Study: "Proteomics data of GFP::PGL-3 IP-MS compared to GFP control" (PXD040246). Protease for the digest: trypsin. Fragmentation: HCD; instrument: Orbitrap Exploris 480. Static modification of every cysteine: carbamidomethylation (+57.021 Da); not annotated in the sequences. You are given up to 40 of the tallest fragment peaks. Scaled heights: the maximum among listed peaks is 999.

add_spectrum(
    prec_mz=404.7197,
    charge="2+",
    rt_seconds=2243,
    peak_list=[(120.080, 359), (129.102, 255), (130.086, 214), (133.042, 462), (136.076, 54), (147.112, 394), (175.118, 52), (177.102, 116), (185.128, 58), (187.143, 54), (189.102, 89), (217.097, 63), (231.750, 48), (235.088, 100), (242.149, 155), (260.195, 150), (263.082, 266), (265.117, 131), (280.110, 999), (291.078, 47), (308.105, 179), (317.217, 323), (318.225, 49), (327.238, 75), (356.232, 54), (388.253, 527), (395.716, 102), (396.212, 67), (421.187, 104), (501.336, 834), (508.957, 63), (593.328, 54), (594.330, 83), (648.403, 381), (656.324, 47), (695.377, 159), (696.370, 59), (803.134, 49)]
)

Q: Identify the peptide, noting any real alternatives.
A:
1. CFLAGLK (0.90)

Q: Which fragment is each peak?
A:
120.080 imm. F
129.102 y1-H2O
130.086 y1-NH3
133.042 a1
147.112 y1
185.128 internal-LA
242.149 internal-LAG
260.195 y2
280.110 a2
308.105 b2
317.217 y3
388.253 y4
395.716 prec-H2O++
396.212 prec-NH3++
421.187 b3
501.336 y5
648.403 y6

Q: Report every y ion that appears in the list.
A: y1, y2, y3, y4, y5 and y6.

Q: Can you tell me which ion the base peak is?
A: m/z: 280.110 | Ion: a2 | Description: the first 2 residues (CF), charge 1+, minus CO